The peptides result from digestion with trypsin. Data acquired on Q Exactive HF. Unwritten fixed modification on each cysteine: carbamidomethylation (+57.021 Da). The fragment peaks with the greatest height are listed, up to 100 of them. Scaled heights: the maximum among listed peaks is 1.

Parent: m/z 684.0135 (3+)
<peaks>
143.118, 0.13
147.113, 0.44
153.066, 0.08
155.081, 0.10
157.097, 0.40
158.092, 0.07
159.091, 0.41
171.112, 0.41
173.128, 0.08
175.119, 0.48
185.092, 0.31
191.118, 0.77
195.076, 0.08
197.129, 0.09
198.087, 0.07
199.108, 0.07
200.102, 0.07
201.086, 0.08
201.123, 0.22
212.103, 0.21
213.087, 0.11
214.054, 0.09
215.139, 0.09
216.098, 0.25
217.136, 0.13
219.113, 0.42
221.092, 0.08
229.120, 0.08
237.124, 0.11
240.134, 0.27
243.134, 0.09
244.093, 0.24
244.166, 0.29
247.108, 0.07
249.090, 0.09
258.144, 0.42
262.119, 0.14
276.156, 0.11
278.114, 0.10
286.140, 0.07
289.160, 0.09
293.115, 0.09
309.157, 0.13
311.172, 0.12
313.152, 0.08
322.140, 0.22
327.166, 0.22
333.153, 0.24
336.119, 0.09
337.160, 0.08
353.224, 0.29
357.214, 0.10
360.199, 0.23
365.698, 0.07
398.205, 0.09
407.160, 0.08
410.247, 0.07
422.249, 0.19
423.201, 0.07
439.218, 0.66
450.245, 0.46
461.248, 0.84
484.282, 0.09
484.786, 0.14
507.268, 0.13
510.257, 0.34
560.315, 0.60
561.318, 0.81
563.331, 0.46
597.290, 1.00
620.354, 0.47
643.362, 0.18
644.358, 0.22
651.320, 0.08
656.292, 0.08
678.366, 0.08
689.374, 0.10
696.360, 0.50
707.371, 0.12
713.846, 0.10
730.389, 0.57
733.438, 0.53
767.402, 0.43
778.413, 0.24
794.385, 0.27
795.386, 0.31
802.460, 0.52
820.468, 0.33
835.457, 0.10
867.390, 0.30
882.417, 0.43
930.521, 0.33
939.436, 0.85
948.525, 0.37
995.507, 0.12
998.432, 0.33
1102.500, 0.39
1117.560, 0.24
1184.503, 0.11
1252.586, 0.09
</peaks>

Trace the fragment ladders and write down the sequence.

With m/z 684.0135 and charge 3+, the precursor has a neutral mass of 2049.019 Da.

y series, read from the C-terminus, starting from water plus a proton (19.018):
y1 147.113: +128.095 = K
y2 276.156: +129.043 = E
y3 439.218: +163.062 = Y
y4 510.257: +71.039 = A
y5 597.290: +87.033 = S
y6 696.360: +99.070 = V
y7 767.402: +71.042 = A
y8 882.417: +115.015 = D
y9 939.436: +57.019 = G
y10 1102.500: +163.064 = Y
From the final y ion to the full peptide (MH+): 947.53 = a gap of unknown composition

b ladder, starting at 1.007 for a proton, read from the N-terminus:
b2 171.112: +170.105 = a mass that would fit A + V, or G + L/I
b ion 450.245: +279.133 = a gap of unknown composition
b ion 563.331: +113.086 = L/I
b ion 620.354: +57.023 = G
b ion 733.438: +113.084 = L/I
b ion 820.468: +87.030 = S
b ion 948.525: +128.057 = Q

Together the steps give (170.105 Da)(279.133 Da)LGLSQYGDAVSAYEK, with each open stretch written as its mass. Any L could be I.

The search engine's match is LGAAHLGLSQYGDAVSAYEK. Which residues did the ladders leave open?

170.105: LG, 170.106 by calculation
279.133: AAH, 279.133 by calculation
Its calculated mass is 2049.017 Da, and the precursor gives 2049.019.

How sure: 0.99
Marked peaks: 597.290: y5, 939.436: y9, 439.218: y3, 733.438: b8, 802.460: b9-H2O, 696.360: y6, 620.354: b7, 563.331: b6, 450.245: b5, 147.113: y1, 882.417: y8, 767.402: y7, 258.144: y2-H2O, 171.112: b2, 1102.500: y10, 948.525: b10, 510.257: y4, 930.521: b10-H2O, 820.468: b9, 244.093: GDA internal, 322.140: SAY internal, 422.249: a5, 143.118: a2, 276.156: y2, 336.119: YGD internal, 407.160: YGDA internal, 337.160: GAAH internal, 286.140: DAV internal, 200.102: GAA internal
Probable co-eluting peptide: AFNPTQAEETYSM[Oxidation]VTANR (3+, m/z 682.65): 175.119: y1, 219.113: b2, 289.160: y2, 333.153: b3, 360.199: y3, 461.248: y4, 560.315: y5, 794.385: y7